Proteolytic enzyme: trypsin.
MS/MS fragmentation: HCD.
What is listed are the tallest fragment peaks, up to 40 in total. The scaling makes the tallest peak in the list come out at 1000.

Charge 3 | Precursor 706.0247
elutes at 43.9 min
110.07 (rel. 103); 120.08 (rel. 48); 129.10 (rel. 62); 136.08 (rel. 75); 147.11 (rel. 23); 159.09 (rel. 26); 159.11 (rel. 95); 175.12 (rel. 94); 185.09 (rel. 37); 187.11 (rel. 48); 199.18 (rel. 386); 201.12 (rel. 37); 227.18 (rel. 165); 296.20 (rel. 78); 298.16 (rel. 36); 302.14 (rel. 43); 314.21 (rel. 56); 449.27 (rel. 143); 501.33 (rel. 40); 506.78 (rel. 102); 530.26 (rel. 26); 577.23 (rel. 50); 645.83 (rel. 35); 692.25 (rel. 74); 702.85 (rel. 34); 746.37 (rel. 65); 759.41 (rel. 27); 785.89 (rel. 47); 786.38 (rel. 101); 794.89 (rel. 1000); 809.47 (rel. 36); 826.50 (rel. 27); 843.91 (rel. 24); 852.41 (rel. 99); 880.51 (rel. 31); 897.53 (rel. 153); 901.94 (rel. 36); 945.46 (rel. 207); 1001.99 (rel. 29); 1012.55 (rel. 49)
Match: LLSVDPSNYDDAPVEGIRR - 0.99
Mods: none
Molecular formula: C91H146N26O32
Explained intensity: 90%
Backbone bonds with an ion: 13 of 18
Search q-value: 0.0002
Measured neutral mass: 2115.052 Da
Ion assignments: imm. Y = 136.08, SV-CO internal = 159.11, y1 = 175.12, PS internal = 185.09, SV internal = 187.11, a2 = 199.18, LS internal = 201.12, b2 = 227.18, b3-H2O = 296.20, SVD internal = 302.14, b3 = 314.21, y8^2 = 449.27, y4 = 501.33, y9^2 = 506.78, PSNYD internal = 577.23, y11^2 = 645.83, PSNYDD internal = 692.25, y12^2 = 702.85, y13^2 = 746.37, y14-H2O^2 = 785.89, y14-NH3^2 = 786.38, y14^2 = 794.89, y7-NH3 = 809.47, y7 = 826.50, y15^2 = 852.41, y8-NH3 = 880.51, y8 = 897.53, y16^2 = 901.94, y17^2 = 945.46, y18^2 = 1001.99, y9 = 1012.55